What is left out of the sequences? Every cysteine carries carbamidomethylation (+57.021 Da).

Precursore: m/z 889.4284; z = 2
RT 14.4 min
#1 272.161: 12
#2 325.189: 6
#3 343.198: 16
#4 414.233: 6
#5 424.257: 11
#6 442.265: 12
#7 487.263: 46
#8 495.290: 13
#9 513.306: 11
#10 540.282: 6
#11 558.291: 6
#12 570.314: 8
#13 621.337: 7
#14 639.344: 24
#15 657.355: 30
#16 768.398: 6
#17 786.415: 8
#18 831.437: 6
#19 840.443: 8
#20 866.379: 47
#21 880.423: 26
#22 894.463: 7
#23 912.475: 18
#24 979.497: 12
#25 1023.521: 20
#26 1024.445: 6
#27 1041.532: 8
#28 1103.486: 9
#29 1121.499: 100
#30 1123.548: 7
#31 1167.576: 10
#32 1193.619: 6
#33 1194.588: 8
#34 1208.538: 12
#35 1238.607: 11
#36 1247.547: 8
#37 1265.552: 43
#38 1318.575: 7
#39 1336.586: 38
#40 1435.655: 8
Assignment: TVAAVAGSPGTPTT[Phospho]PGSAR
Assignment confidence: likely, 80%
Other candidates: TVAAVAGSPGTPT[Phospho]TPGSAR (long shot, 20%)
Ion assignments for the first candidate: y(11) 1121.499; y(8) 866.379; y(5) 487.263; y(13) 1265.552; y(14) 1336.586; b(8) 657.355; p-18(2+) 880.423; b(8)-18 639.344; y(11)-98 1023.521; b(11) 912.475; b(4) 343.198; b(6)-18 495.290; y(12) 1208.538; b(5) 442.265; b(3) 272.161; y(14)-98 1238.607; b(5)-18 424.257; b(6) 513.306; y(13)-98 1167.576; y(11)-18 1103.486; p-98(2+) 840.443; y(13)-18 1247.547; y(15) 1435.655; y(14)-18 1318.575; b(11)-18 894.463; b(4)-18 325.189; y(8)-98 768.398; b(14)-98 1193.619; y(10) 1024.445

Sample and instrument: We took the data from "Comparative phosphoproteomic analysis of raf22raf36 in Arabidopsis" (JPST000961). The sample was sourced from Arabidopsis thaliana. Phosphopeptide-enriched protein digests from Arabidopsis plants analysed by LC-MS/MS on a TripleTOF 5600. Peptides were generated by digestion with trypsin. Acquired on TripleTOF 5600.